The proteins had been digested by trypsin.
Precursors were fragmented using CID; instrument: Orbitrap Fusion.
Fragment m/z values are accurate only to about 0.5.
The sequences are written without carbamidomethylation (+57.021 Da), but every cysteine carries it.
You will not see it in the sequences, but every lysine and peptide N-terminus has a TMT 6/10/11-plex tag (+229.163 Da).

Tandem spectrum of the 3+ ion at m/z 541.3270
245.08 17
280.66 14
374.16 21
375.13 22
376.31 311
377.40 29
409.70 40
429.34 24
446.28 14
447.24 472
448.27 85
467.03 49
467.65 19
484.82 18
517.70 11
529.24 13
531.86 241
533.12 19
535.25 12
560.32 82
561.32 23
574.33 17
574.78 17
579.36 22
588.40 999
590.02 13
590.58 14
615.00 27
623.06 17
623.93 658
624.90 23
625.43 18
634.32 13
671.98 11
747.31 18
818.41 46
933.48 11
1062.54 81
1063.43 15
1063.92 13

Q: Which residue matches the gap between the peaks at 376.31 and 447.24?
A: Observed 70.93, residue mass 71.04, matched to alanine (A).

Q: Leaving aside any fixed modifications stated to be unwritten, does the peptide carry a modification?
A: No, nothing to report.

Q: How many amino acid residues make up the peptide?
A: 11 residues.

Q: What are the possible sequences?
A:
  VAAYLADEIAK | near certain

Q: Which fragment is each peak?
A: y1 (376.31) | y2 (447.24) | y3 (560.32) | b5++ (374.16) | b6 (818.41) | b6++ (409.70) | b7 (933.48) | b8 (1062.54) | b8++ (531.86) | b9++ (588.40) | b10++ (623.93) | b9-H2O++ (579.36) | b10-H2O++ (615.00) | y1 M+1 (377.40) | y2 M+1 (448.27) | y3 M+1 (561.32) | b8 M+1 (1063.43)

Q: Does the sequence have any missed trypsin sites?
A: No, none.

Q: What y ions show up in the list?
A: y1, y2 and y3.

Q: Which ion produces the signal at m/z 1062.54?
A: The peak at m/z 1062.54 belongs to b8, i.e. the first 8 residues (VAAYLADE), charge 1+.